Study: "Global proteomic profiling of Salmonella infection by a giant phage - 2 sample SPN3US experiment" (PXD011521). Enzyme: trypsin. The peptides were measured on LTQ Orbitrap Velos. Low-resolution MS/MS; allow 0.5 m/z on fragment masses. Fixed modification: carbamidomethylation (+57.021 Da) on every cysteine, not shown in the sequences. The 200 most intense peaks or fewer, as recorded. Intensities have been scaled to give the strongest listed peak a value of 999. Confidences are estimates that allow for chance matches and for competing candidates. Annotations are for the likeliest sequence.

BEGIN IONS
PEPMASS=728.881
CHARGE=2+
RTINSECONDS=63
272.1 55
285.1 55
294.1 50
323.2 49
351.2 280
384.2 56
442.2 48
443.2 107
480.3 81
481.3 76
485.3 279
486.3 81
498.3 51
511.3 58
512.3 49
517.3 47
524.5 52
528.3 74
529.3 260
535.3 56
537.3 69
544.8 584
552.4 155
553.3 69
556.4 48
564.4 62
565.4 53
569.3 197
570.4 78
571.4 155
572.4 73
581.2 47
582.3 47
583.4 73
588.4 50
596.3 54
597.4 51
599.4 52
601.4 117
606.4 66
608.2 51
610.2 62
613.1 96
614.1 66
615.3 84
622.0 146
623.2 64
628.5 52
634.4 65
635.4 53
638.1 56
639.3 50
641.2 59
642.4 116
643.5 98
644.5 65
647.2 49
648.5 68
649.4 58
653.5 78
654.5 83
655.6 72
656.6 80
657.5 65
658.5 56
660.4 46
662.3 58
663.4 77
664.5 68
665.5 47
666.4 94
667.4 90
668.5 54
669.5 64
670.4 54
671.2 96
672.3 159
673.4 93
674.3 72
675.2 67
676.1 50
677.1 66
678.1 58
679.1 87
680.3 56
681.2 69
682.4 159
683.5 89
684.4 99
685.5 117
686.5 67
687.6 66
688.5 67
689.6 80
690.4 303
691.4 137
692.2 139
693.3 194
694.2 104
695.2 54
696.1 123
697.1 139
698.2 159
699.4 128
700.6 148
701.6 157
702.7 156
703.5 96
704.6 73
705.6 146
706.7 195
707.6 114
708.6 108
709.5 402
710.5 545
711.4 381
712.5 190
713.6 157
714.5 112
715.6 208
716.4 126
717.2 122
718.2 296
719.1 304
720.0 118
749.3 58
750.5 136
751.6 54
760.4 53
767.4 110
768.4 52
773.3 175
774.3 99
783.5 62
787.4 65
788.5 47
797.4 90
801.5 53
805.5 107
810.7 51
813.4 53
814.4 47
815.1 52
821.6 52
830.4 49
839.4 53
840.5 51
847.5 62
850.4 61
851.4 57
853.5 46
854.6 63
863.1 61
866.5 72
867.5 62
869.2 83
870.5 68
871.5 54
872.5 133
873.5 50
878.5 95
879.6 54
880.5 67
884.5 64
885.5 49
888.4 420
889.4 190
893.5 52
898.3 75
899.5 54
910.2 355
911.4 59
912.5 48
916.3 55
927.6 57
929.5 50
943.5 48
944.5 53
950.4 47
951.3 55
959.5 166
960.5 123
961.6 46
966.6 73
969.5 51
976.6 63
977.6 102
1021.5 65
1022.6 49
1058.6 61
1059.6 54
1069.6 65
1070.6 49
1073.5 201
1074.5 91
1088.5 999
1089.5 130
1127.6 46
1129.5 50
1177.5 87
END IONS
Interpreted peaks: 285.1 is b3 | 294.1 is y2 | 384.2 is b4 | 480.3 is b5-H2O or y3 | 498.3 is b5 | 569.3 is b6 | 570.4 is b6 M+1 | 666.4 is b7 | 672.3 is y5-H2O | 690.4 is y5 | 691.4 is y5 M+1 | 700.6 is y12(2+) | 749.3 is b8-H2O | 767.4 is b8 | 768.4 is b8 M+1 | 888.4 is y7 | 889.4 is y7 M+1 | 959.5 is y8 | 977.6 is b10 | 1073.5 is y9 | 1074.5 is y9 M+1
Potential peptides:
- GINVNAPTPLWM(ox)K 99%
Modified residues: oxidation on M12
Chemical formula: C66H105N17O18S
Calculated mass: 1455.7544 Da
Matched intensity: 14%
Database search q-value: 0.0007
Measured neutral mass: 1455.747 Da
Residues whose order the peaks leave open: I2-N3, P9-L10, M12-K13